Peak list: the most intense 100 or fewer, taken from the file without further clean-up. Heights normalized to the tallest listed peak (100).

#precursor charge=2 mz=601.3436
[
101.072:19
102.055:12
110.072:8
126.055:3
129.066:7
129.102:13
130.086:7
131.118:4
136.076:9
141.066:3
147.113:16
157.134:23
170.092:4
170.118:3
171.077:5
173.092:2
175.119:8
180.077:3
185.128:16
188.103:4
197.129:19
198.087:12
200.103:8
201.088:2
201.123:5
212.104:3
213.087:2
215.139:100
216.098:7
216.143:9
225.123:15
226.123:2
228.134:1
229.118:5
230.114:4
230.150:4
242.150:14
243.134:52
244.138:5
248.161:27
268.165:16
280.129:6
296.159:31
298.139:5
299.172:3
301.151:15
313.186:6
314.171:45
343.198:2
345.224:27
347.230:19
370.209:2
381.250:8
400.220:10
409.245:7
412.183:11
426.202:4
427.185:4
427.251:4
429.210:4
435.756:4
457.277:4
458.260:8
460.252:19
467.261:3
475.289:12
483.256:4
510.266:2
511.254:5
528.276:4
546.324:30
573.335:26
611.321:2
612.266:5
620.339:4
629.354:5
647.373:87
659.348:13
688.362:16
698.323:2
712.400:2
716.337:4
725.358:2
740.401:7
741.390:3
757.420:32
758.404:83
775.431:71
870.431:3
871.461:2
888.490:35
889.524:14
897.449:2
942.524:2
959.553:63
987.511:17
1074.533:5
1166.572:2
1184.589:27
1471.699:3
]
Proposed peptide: ELALQTAQVTK (very strong)
Modifications: none; Theoretical neutral mass: 1200.6714 Da; Intensity explained: 68%; Protein match: Probable eukaryotic initiation factor 4A (Tb10.70.3290, Q38BK1); Location: 110-120; Protein's organism: Trypanosoma brucei; Measured neutral mass: 1200.673 Da; Order not shown by the fragments: E1-L2
Fragment annotation: imm Q = 101.072; a1 = 102.055; y1-H2O = 129.102; y1-NH3 = 130.086; y1 = 147.113; int(LA-CO) = 157.134; int(TA) = 173.092; int(LA) = 185.128; int(AQ) = 200.103; int(VT) = 201.123; int(QT-H2O) = 212.104; a2 = 215.139; a2 iso1 = 216.143; b2-H2O = 225.123; int(QV) = 228.134; int(QT) = 230.114; y2-H2O = 230.150; int(LQ) = 242.150; b2 = 243.134; b2 iso1 = 244.138; y2 = 248.161; b3-H2O = 296.159; int(AQV) = 299.172; int(QTA) = 301.151; int(ALQ) = 313.186; b3 = 314.171; int(LQT) = 343.198; y3 = 347.230; int(TAQV) = 400.220; b4-H2O = 409.245; b4 = 427.251; int(QTAQ) = 429.210; y8-H2O++ = 435.756; y4-H2O = 457.277; y4-NH3 = 458.260; y4 = 475.289; y5 = 546.324; y6 = 647.373; y7-H2O = 757.420; y7-NH3 = 758.404; y7 = 775.431; y9-NH3 = 942.524; y9 = 959.553

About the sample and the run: Organism of origin: Trypanosoma brucei. The sample: material: cells; time: bloodstream form. Enzymatic digestion was performed using trypsin. Instrument used: Q Exactive. The software merged each recognised isotope cluster into one peak at charge 1.